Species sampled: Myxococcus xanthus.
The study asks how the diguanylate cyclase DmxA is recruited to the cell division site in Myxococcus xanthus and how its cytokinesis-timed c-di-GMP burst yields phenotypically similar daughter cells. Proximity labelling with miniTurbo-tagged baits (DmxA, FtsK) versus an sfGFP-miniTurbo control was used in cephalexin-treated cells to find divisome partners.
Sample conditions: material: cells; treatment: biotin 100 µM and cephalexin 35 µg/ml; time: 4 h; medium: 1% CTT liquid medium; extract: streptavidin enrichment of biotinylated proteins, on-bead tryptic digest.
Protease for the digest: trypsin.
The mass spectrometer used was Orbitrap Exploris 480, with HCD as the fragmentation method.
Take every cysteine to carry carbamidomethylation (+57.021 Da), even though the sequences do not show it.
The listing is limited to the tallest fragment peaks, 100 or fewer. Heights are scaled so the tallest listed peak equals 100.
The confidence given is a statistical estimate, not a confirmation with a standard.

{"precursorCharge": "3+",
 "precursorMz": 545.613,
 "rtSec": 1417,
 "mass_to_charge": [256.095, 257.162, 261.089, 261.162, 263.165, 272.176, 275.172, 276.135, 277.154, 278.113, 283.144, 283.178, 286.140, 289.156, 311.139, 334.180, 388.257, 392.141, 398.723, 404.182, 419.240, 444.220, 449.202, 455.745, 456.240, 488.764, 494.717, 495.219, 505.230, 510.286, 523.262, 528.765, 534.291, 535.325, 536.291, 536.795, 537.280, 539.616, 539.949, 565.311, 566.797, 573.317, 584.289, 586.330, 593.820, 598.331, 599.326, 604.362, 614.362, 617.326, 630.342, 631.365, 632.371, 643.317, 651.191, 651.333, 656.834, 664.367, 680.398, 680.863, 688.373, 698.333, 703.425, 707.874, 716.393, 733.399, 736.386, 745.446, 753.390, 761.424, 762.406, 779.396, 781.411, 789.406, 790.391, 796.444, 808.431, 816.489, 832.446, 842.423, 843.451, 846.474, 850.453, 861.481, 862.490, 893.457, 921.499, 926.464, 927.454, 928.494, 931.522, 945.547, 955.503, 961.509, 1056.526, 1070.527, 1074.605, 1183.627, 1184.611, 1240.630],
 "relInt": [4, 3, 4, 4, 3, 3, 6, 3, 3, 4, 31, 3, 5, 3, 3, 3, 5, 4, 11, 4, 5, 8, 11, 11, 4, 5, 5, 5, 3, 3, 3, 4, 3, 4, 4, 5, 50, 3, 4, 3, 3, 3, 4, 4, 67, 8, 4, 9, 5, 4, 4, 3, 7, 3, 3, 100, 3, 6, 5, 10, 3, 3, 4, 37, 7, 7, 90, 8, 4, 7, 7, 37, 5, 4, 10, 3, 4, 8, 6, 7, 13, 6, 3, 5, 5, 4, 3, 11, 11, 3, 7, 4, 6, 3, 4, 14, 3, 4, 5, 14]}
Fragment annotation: {"y4": 444.220, "y7": 796.444, "y7++": 398.723, "y8++": 455.745, "y9++": 537.280, "y10++": 593.820, "y11++": 651.333, "y12++": 707.874, "y13++": 736.386, "b3": 334.180, "b4": 449.202, "y8-NH3": 893.457, "y9-NH3": 1056.526, "y9-NH3++": 528.765, "precursor-H2O+++": 539.616, "internal IY": 277.154, "internal YN": 278.113, "internal GLD": 286.140, "internal PVRPD": 565.311, "precursor-H2O+++ M+1": 539.949}
Candidates: {"YGLDIYNPVRPDGR": "99%"}
PTMs: none; Formula: C73H111N21O22; Theoretical neutral mass: 1633.8213 Da; Bond coverage: 8 of 13; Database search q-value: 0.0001; From protein: Isoleucine--tRNA ligase (ileS, A0AAE6FV03); Organism: Myxococcus xanthus; Stretches of unproven order: P8-R10, P11-R14